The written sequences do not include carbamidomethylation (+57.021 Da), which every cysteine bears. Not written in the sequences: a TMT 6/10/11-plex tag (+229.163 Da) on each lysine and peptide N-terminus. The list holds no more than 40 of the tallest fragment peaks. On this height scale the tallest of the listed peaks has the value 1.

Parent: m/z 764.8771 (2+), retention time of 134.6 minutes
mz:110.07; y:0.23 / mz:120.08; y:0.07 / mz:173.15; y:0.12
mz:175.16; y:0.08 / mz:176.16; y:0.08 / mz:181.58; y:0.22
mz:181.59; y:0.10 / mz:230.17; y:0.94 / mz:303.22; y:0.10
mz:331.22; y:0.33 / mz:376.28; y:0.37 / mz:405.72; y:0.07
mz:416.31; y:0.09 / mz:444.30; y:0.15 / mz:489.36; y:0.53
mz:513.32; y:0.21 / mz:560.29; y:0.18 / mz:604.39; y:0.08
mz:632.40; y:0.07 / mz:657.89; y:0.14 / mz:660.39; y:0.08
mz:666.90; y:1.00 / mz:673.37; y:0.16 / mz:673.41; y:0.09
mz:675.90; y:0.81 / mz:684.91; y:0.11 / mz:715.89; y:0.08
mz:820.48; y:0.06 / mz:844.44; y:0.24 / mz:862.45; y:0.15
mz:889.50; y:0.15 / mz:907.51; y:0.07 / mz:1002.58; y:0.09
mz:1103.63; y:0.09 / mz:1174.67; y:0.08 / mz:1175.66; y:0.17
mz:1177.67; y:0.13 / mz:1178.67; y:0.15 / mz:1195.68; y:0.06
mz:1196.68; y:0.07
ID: TIS(ph)FS(ph)DIK
ID confidence: 99%
Competing matches: none close
Modifications: phosphorylation on S3 and phosphorylation on S5
Chemical formula: C57[13C]8H109N11[15N]2O24P2
Error: +0.2 ppm
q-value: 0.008
Source protein: Uncharacterized protein (PF3D7_1457900, Q8IKQ1)
Taxon: Plasmodium falciparum
Observed mass: 1527.740 Da
Residues whose order the peaks leave open: S3-S5
Labelled peaks: 120.08 imm(F), 230.17 whole tag, 303.22 a1, 331.22 b1, 376.28 y1, 416.31 a2, 444.30 b2, 489.36 y2, 513.32 b3-H3PO4, 604.39 y3, 660.39 b4-H3PO4, 673.41 y4-H3PO4, 715.89 p-H3PO4++, 820.48 y5-H3PO4

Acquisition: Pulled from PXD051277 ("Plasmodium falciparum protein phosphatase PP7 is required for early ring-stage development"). The analysed material came from Plasmodium falciparum 3D7. Protease used: trypsin. For these measurements the instrument was Orbitrap Eclipse and fragmentation was done by HCD.